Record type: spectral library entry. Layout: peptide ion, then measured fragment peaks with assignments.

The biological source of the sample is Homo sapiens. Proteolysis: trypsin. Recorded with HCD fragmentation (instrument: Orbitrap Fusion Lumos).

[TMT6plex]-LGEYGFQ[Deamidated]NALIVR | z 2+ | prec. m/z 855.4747
110.071 145
120.081 197 F immonium
136.075 100 Y immonium
158.093 59 y1-NH3
159.092 104
173.149 50
175.119 306 y1
178.330 467
188.160 53
199.180 49
230.170 999 cleaved tag
257.161 68 y2-NH3
274.188 79 y2
315.260 170 a1
343.255 166 b1
376.277 225
387.269 47 y3
393.239 47
400.276 59 b2
500.357 45 y4
501.326 56 a3
502.323 45
505.319 158
529.317 203 b3
571.392 87 y5
590.410 45
605.800 88
606.307 99
642.379 121
666.392 43
680.387 95
685.435 119 y6
692.383 81 b4
723.909 47
724.402 84
749.402 158 b5
828.461 44
846.475 45 precursor-H2O^2
846.969 66 precursor-NH3^2
847.453 48
873.963 100
896.468 115 b6
930.972 62
931.479 89
1018.553 87 y9
1019.568 93
1025.514 115 b7
1139.550 104 b8
1140.562 140 b8 13C
1181.634 114 y10
1182.630 189
1210.589 114 b9
1211.595 162 b9 13C
1311.682 50
1323.661 58 b10
1324.673 122
1367.693 123 y12
1368.693 276
1481.772 108
1536.816 50
1538.817 47
1552.808 78
1553.815 212
1555.818 297
Probability: 0.95

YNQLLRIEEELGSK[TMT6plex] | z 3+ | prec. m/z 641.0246
110.071 137
120.080 70
136.075 463 Y immonium
159.112 39
178.322 91
215.138 38
223.155 142 y2-H2O^2
230.170 278 cleaved tag
233.091 120
241.081 42 EE-H2O internal
250.118 39 a2
251.150 83
259.092 39 EE internal
261.086 67 b2-NH3
278.113 131 b2
376.276 264 y1
389.147 51 b3-NH3
406.173 80 b3
433.298 60
463.308 296 y2
502.317 64 y3-H2O
520.329 999 y3
633.413 195 y4
645.369 68 y9^2
657.325 48
693.402 39 y10-NH3^2
701.911 163 y10^2
702.411 181 y10^2 13C
728.778 39
731.390 49
751.469 40
754.439 38
758.452 121 y11^2
758.952 219 y11^2 13C
762.453 58 y5
765.795 45
770.409 49
771.453 191
772.885 46
788.441 56 b6
798.515 55
801.456 68
809.155 117
813.471 42 y12-H2O^2
813.973 88 y12-NH3^2
822.458 161
822.981 284
879.486 55
880.004 125
883.487 61
884.496 65 b7-NH3
885.485 41
891.492 53 y6
1007.502 43
1011.537 54
1030.569 52 b8
1126.595 38
1135.169 47
1159.623 61
1160.614 84
1260.652 72 a10
1261.662 99 a10 13C
1288.651 115 b10
1289.650 156 b10 13C
Probability: 0.99

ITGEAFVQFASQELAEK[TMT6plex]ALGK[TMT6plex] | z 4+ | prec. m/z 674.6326
120.080 642 F immonium
136.075 120
159.092 108
178.329 327
187.144 170 a2
191.118 76
215.139 206 b2
216.098 152 SQ internal
228.134 118 VQ internal
230.170 586 cleaved tag
258.109 180 QE internal
288.121 79 TGE internal
333.691 135
345.141 107 SQE internal
359.158 105 TGEA internal
376.276 362 y1
390.714 352
433.298 999 y2
447.251 95
447.314 98
487.307 123 EK[TMT6plex] internal
487.842 243 y5^2
496.256 98
504.770 688
506.227 90
506.331 76
529.318 81
546.382 403 y3
552.364 395 y6^2
558.345 248 AEK[TMT6plex] internal
577.303 77
577.809 88
587.882 839 y7^2
605.290 107
617.419 327 y4
619.311 159 b6
629.379 104 AEK[TMT6plex]A internal
638.378 75
644.424 534 y8^2
644.926 545 y8^2 13C
666.373 81
708.945 365 y9^2
709.447 495 y9^2 13C
718.381 101 b7
742.466 86
764.462 84 y10-NH3^2
764.960 96 y10-NH3^2 13C
772.970 96 y10^2
773.106 92
773.470 272
807.985 90 y11-NH3^2
816.489 339 y11^2
816.991 475 y11^2 13C
843.501 79 y12-NH3^2
846.434 210 b8
852.005 139 y12^2
852.510 259 y12^2 13C
925.544 120 y13^2
926.046 241 y13^2 13C
981.551 84
990.068 98
994.500 76
1017.615 74
1064.531 74
Probability: 0.99

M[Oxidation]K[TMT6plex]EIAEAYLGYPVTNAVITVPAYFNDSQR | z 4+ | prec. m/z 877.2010
110.071 24
120.081 50 F immonium
121.941 27
136.075 196 Y immonium
141.102 27 PA-CO internal
169.097 48 PA internal
169.133 36 PV-CO internal
175.118 54 y1
178.326 215
197.128 52 PV internal
207.112 23
230.170 83 cleaved tag
272.124 51 AEA internal
280.165 32 PVT-H2O internal
283.140 30
287.135 43 TNA internal
298.177 42 PVT internal
317.675 75 b3^2
353.195 28
358.214 23
360.218 23
390.210 128 y3
412.219 49 PVTN internal
451.236 33
474.259 31 b6^2
477.777 59
483.256 143 PVTNA internal
489.179 25
495.778 31
500.770 23 b7-H2O^2
505.302 30 b2
509.775 132 b7^2
533.277 36
549.256 60 y9^2
582.322 104 PVTNAV internal
591.307 86 b8^2
594.829 34
634.344 38 b3
646.307 24
676.360 52 b10^2
691.359 23
747.422 42 b4
757.907 23
766.347 53 y6
778.450 30
818.465 25 b5
883.516 25
929.420 59 y7
954.541 42 b7-CH4SO
955.529 31
974.510 28
981.507 37
1000.453 37 y8
1018.542 88 b7
1080.472 30 y9-NH3
1097.500 999 y9
1181.612 50 b8
1196.575 66 y10
1294.708 28 b9
1297.618 119 y11
1351.700 29 b10
1410.699 91 y12
1509.756 33 y13
1514.787 36 b11
Probability: 0.99

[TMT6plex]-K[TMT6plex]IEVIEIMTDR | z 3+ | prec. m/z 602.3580
110.070 285
120.080 213
136.075 146
158.092 89 y1-NH3
159.090 98
159.112 139
175.117 569 y1
178.334 210
230.168 910 cleaved tag
248.178 150
280.219 99
294.215 157 b1^2
336.760 84
359.241 93
362.744 158
376.273 999
401.280 123
415.278 533 b3^2
419.286 113
434.295 120
450.812 191
462.801 133
463.303 210
464.811 294 b4^2
473.326 81
475.342 93
489.354 308
504.329 103
505.329 111
512.833 96 b5-NH3^2
521.353 237 b5^2
526.830 296
584.372 103
585.872 901 b6^2
587.679 83
590.406 99
596.348 144 precursor-H2O^3
617.880 257
618.394 330
626.886 109
635.311 140 y5
642.412 313 b7^2
672.375 102
707.364 85
709.810 133
717.474 103
728.407 128
729.405 133
750.826 127
751.338 120
764.353 175 y6
788.444 113
815.961 250
823.956 119
824.461 375
824.962 531
825.464 844
830.558 92
833.402 78
877.434 248 y7
961.586 89
976.504 138 y8
1105.532 148
1218.616 83
Probability: 0.99